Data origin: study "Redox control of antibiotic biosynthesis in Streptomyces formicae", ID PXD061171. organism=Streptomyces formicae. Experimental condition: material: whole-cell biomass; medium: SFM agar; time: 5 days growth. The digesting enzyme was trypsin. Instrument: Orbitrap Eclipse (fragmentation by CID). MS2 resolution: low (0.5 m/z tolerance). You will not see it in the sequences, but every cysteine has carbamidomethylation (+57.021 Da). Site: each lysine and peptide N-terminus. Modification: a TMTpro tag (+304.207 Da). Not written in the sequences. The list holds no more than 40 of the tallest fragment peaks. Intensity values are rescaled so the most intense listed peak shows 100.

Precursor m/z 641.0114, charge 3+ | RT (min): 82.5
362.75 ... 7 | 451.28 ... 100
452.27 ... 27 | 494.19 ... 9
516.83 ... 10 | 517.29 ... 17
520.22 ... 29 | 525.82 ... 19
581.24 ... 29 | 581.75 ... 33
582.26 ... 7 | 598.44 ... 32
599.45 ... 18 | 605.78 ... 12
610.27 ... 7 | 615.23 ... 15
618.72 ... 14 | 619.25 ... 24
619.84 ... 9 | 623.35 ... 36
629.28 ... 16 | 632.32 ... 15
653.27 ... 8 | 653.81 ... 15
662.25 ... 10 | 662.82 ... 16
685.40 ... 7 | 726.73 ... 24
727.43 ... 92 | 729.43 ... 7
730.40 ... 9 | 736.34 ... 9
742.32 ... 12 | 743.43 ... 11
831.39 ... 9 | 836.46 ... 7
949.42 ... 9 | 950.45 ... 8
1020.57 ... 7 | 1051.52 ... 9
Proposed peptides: {"TWEDLTEGSFK": "very strong"}
Modifications: only the fixed ones
Monoisotopic mass: 1920.0126 Da
Intensity explained: 40%
Bonds covered: 7 of 10
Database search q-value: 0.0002
Source protein: Ferric iron ABC transporter, iron-binding protein (KY5_2996c, A0A291Q9A5)
Neutral mass: 1920.012 Da
Order not fixed by the main ion series: T1-D4
Identified fragments:
| m/z | ion |
|---|---|
| 451.28 | y1 |
| 452.27 | y1+i |
| 516.83 | b6-H2O²⁺ |
| 525.82 | b6²⁺ |
| 581.24 | y2-NH3 or b7-H2O²⁺ |
| 598.44 | y2 |
| 619.25 | b8²⁺ |
| 653.27 | b9-H2O²⁺ |
| 662.25 | b9²⁺ |
| 685.40 | y3 |
| 736.34 | b10²⁺ |
| 742.32 | y4 |
| 836.46 | b4 |
| 949.42 | b5 |